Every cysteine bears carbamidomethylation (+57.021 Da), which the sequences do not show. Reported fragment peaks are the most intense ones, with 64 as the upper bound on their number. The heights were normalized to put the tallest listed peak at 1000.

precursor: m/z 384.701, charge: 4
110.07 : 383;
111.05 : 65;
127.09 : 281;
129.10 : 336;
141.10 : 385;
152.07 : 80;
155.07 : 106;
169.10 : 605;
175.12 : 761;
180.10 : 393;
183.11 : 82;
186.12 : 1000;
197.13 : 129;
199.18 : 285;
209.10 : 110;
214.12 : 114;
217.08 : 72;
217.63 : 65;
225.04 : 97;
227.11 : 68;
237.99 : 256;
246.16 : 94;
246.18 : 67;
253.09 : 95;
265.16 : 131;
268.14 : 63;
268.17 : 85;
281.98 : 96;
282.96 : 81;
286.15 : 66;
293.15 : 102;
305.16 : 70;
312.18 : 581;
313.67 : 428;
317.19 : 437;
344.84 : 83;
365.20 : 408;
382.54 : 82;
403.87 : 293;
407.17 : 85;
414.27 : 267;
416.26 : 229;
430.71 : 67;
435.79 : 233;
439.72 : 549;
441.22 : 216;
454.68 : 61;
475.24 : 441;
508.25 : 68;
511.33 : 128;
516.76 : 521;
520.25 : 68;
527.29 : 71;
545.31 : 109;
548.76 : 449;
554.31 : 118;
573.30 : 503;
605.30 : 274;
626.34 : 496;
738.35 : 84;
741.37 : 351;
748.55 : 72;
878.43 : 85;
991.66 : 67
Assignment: NVILM(ox)AHDGKEHR (prob. 99%)
Mods: oxidation on M5 | Calculated mass: 1534.7674 Da | Cleavages seen: 10 of 12 | Protein: WD repeat-containing protein 7 (WDR7, Q9Y4E6) | Protein positions: 1475-1487 | Precursor neutral mass: 1534.775 Da | Stretches of unproven order: N1-V2, G9-K10
Fragment matches: immonium H at 110.07 | y1 at 175.12 | a2 at 186.12 | int. AH at 209.10 | b2 at 214.12 | int. HD at 253.09 | y5-NH3++ at 305.16 | y2 at 312.18 | y5++ at 313.67 | y10+++ at 403.87 | y7-H2O++ at 430.71 | y7++ at 439.72 | y3 at 441.22 | y8++ at 475.24 | y9-CH4SO++ at 516.76 | y9++ at 548.76 | y10-CH4SO++ at 573.30 | y10++ at 605.30 | y5 at 626.34 | y6 at 741.37 | y7 at 878.43

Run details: Source species: Homo sapiens. The enzyme used for digestion was trypsin. Fragmentation was carried out by HCD.